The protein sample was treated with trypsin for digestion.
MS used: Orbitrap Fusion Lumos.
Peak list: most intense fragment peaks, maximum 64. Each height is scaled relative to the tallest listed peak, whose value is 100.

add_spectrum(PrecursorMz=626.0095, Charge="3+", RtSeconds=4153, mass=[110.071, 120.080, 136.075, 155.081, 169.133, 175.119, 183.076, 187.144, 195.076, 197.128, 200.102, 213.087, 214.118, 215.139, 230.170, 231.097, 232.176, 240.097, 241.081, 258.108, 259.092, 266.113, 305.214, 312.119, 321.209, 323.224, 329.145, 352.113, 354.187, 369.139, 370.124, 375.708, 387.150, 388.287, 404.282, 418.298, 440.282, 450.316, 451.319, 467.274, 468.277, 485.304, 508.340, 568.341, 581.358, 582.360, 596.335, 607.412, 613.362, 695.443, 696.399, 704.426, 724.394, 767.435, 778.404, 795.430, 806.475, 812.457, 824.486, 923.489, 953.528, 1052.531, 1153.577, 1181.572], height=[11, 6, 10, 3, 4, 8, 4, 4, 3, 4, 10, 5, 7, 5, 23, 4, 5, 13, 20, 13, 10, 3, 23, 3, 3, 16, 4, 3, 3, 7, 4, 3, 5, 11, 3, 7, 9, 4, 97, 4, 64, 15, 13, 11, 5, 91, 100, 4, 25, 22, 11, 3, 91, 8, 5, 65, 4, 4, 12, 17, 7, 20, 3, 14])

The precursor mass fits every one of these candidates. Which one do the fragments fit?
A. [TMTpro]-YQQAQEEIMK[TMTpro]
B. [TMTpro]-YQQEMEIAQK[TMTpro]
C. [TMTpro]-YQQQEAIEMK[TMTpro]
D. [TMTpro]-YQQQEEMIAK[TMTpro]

Choice A, [TMTpro]-YQQAQEEIMK[TMTpro]. In terms of matched b and y ions, the counts are 12 for A, 4 for B, 7 for C and 4 for D.

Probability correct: 0.99
What each peak is: 596.335 b(2)+ | 451.319 y(1)+ | 724.394 b(3)+ | 582.360 y(2)+ | 795.430 b(4)+ | 468.277 b(1)+ | 305.214 tag ion | 695.443 y(3)+ | 241.081 int(EE-H2O) | 1052.531 b(6)+ | 923.489 b(5)+ | 1181.572 b(7)+ | 240.097 int(QE-H2O) | 258.108 int(QE) | 824.486 y(4)+ | 696.399 a(3)+ | 568.341 a(2)+ | 200.102 int(QA) | 136.075 immonium Y | 259.092 int(EE) | 440.282 a(1)+ | 767.435 a(4)+ | 953.528 y(5)+ | 369.139 int(QEE-H2O) | 387.150 int(QEE) | 778.404 b(4)-NH3+ | 231.097 int(EE-CO) | 806.475 y(4)-H2O+ | 329.145 int(AQE) | 1153.577 a(7)+